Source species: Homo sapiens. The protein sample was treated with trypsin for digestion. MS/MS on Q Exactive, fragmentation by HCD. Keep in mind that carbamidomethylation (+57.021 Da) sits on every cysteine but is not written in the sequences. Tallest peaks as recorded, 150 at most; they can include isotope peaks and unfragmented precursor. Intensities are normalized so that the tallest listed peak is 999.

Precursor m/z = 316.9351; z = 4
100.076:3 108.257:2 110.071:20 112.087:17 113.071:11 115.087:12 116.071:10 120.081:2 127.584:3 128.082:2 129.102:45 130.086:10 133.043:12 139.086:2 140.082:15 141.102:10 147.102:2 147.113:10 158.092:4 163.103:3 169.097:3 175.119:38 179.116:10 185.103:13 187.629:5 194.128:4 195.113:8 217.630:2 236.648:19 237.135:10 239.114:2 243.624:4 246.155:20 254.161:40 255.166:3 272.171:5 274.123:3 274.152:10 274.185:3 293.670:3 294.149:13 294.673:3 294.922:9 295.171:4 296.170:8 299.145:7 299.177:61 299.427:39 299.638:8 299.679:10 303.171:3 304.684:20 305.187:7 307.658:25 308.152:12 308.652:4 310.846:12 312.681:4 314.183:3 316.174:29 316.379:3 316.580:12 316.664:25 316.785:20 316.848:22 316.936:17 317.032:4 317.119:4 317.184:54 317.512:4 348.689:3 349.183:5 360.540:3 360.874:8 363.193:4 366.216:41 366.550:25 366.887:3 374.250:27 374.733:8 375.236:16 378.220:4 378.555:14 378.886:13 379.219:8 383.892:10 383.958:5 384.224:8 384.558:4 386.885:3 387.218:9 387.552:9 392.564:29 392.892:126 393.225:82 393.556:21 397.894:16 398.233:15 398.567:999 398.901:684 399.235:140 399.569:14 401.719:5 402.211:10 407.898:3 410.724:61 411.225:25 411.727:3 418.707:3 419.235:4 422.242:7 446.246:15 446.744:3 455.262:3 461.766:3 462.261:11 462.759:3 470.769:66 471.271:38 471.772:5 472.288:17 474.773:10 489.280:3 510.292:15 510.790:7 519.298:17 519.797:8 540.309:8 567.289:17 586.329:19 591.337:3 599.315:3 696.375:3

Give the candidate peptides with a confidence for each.
APRPTRPDKAR (confidence 99%)

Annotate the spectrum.
398.567: y10³⁺, 398.901: y10³⁺ M+1, 399.235: y10³⁺ M+2, 470.769: y8²⁺, 299.177: y10⁴⁺, 366.216: y9³⁺, 254.161: int. PR, 299.427: y10⁴⁺ M+1, 175.119: y1, 471.271: y4-H2O, 374.250: y3, 366.550: y9³⁺ M+1, 246.155: y2, 586.329: y5, 316.936: precursor⁴⁺, 567.289: int. PTRPD, 112.087: Imm-R-NH3, 446.246: b8²⁺, 510.292: b9²⁺, 399.569: y10³⁺ M+3, 462.261: y8-NH3²⁺, 179.116: y3-NH3²⁺, 299.679: y10⁴⁺ M+2, 141.102: a2, 540.309: y9-NH3²⁺, 510.790: b9²⁺ M+1, 422.242: y7²⁺, 187.629: y3²⁺, 312.681: precursor-NH3⁴⁺, 158.092: y1-NH3, 169.097: b2, 163.103: b3²⁺, 461.766: y8-H2O²⁺, 314.183: y8³⁺, 293.670: y5²⁺, 255.166: int. PR M+1, 462.759: y8-NH3²⁺ M+1, 366.887: y9³⁺ M+2, 489.280: y4, 446.744: b8²⁺ M+1